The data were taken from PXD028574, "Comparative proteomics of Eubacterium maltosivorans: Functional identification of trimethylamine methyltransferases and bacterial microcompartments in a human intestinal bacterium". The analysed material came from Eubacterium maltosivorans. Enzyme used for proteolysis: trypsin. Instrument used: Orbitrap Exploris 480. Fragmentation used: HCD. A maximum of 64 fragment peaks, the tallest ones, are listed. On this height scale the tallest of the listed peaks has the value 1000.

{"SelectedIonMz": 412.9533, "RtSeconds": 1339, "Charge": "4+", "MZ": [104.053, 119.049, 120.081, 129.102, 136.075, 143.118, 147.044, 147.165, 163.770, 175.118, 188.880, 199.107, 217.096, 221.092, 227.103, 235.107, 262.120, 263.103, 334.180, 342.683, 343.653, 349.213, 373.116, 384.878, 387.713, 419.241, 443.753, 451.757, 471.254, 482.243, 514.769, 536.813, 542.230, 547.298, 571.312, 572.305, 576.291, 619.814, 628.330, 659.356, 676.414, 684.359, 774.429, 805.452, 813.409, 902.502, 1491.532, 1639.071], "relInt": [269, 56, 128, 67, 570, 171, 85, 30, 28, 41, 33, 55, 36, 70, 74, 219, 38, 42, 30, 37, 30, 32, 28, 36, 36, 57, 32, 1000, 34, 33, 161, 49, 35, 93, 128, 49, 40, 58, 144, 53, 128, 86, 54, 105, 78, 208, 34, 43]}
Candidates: {"MDFNLSKEHQMLR": 0.99}
Modifications: none | Precursor error: -1.2 ppm | Bond coverage: 9 of 12 | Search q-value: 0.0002 | Protein match: Acyl-CoA dehydrogenase (CPZ25_015210, A0A4P9CAK9) | Neutral mass: 1647.784 Da | Stretches of unproven order: M1-F3, M11-L12
Identified fragments: Imm-M = 104.05, Imm-F = 120.08, y1+ = 175.12, y5++ = 342.68, y3+ = 419.24, y7++ = 471.25, y8++ = 514.77, y4+ = 547.30, y9++ = 571.31, y10-NH3++ = 619.81, y10++ = 628.33, y5+ = 684.36, y6+ = 813.41